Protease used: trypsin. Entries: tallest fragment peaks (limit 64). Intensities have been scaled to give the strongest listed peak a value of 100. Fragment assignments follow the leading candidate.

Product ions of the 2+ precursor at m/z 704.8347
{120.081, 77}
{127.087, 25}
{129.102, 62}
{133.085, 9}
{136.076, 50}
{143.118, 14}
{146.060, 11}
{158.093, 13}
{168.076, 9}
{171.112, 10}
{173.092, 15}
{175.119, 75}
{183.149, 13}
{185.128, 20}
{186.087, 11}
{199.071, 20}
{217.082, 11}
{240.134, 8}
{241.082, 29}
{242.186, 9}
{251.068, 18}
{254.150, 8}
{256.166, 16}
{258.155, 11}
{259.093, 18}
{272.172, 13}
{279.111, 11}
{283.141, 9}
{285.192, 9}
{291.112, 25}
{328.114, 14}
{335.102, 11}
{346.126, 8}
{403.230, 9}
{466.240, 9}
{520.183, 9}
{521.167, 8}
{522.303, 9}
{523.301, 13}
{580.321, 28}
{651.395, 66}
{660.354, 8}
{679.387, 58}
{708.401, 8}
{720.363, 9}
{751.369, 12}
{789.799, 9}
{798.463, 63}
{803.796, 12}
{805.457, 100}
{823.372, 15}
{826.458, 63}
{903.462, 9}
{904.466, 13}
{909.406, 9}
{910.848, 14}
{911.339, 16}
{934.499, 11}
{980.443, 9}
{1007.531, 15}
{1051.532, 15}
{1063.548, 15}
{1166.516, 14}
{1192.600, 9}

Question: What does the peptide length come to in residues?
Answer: It contains 12 residues.

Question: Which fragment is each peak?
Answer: 136.076 immonium Y | 158.093 y1-NH3 | 175.119 y1 | 199.071 b2-H2O | 217.082 b2 | 328.114 b3-H2O | 346.126 b3 | 403.230 y7++ | 651.395 y5 | 708.401 y6 | 805.457 y7 | 934.499 y8 | 1063.548 y9 | 1192.600 y10

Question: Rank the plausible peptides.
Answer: ESEEEPGSLYIR, 0.99

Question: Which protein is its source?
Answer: Ubiquitin-like domain-containing protein (PTSG_06487, F2UFY3, Salpingoeca rosetta), residues 286 to 297.

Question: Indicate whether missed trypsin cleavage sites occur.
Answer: Missed sites: 0.

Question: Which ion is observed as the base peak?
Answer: mz=805.457; ion=y7; description=the last 7 residues (PGSLYIR), charge 1+